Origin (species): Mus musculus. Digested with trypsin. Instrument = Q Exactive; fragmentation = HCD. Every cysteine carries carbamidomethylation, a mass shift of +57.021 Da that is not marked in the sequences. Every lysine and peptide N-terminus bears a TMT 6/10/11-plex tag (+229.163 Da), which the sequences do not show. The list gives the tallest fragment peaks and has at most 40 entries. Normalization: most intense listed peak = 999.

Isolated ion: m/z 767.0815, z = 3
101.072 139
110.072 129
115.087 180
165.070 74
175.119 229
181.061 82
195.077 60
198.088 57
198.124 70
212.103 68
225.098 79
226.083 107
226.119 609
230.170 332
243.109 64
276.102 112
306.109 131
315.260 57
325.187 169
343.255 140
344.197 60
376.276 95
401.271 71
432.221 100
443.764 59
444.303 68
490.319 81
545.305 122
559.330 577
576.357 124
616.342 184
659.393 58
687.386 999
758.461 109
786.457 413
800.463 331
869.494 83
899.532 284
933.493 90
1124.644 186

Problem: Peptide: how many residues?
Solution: A total of 18 residues.

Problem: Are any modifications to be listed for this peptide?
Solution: Yes, specifically oxidation on M6.

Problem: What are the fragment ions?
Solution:
y1+: 175.12
y3+: 432.22
y4+: 545.31
y5+: 616.34
y6++: 344.20
y7+: 800.46
y8+: 899.53
y10+: 1124.64
b1+: 343.26
b2+: 444.30
b3+: 559.33
b4+: 687.39
b5+: 786.46
b6+: 933.49
b6-CH4SO+: 869.49
a1+: 315.26
a4+: 659.39
a5+: 758.46
internal-PQ-CO: 198.12
internal-NP: 212.10
internal-PQ: 226.12
internal-QN: 243.11
internal-M[+15.9949]Q: 276.10
internal-PQV: 325.19
Q immonium: 101.07
whole tag: 230.17

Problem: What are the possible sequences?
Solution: LTDQVM[+15.9949]QNPQVLAALQER
Estimated confidence: 99%